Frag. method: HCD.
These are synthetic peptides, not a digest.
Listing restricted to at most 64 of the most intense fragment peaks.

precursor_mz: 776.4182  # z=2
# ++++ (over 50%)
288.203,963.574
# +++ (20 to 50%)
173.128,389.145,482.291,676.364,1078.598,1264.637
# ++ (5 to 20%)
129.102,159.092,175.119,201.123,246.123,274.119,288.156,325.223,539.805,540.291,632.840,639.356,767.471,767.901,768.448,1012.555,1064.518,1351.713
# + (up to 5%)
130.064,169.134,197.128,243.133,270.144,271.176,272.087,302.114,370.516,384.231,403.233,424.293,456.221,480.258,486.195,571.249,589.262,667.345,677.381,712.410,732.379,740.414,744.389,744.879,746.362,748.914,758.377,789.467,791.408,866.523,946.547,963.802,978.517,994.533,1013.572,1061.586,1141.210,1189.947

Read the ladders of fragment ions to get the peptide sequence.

The precursor's neutral mass is 1550.822 Da, given m/z 776.4182 and charge 2+.

Beginning at water plus a proton (19.018), read the y ions from the C-terminus:
y1 175.119: +156.101 = R
y2 288.203: +113.084 = L/I
y3 403.233: +115.030 = D
y4 540.291: +137.058 = H
y5 639.356: +99.065 = V
y7 866.523: +227.167 = a gap that could be K + V
y8 963.574: +97.051 = P
y9 1078.598: +115.024 = D
y11 1351.713: +273.115 = a gap that could be C(+57.02) + L/I, or S + W
Taking the last y ion from MH+ leaves 200.12 = a gap that could be L/I + S, or T + V

Stepping through the b ions from the N-terminus, beginning from a proton (1.007):
b2 201.123: +200.116 = a gap that could be L/I + S, or T + V
b3 288.156: +87.033 = S
b5 589.262: +301.106 = a gap that could be D + W
b 1012.555: +423.293 = an open gap
b 1264.637: +252.082 = a gap that could be D + H
How far from the last b ion to MH+ minus water? 269.18 = a gap that could be L/I + R

b 288.156 plus y 1078.598 differs from the neutral mass plus two protons by 186.08 = W

Combined: <200.116>SWDP<227.167>VHDLR. These steps give only the mass of each gap. I and L are not distinguished.

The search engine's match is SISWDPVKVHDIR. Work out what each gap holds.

Gap 200.116 -> SI (200.116)
Gap 227.167 -> VK (227.163)
Peptide mass: 1550.821 Da (calculated).

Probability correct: 99%
Assigned peaks:
- 288.203: y2
- 963.574: y8
- 676.364: y11++
- 173.128: a2
- 1264.637: b11
- 482.291: y8++
- 1078.598: y9
- 389.145: internal SWD
- 540.291: y4
- 201.123: b2
- 159.092: W immonium
- 175.119: y1
- 288.156: b3
- 274.119: internal SW
- 1351.713: y11
- 639.356: y5
- 539.805: y9++
- 246.123: internal SW-CO
- 325.223: internal PVK
- 1012.555: b9
- 632.840: y10++
- 767.901: prec-NH3++
- 866.523: y7
- 403.233: y3
- 589.262: b5
- 480.258: internal KVHD
- 946.547: y8-NH3
- 169.134: internal PV-CO
- 571.249: b5-H2O
- 994.533: b9-H2O
- 197.128: internal PV
- 302.114: internal WD
- 384.231: y6++
- 486.195: internal SWDP
- 424.293: internal PVKV
- 456.221: b4-H2O
- 1061.586: y9-NH3
- 270.144: b3-H2O
- 271.176: y2-NH3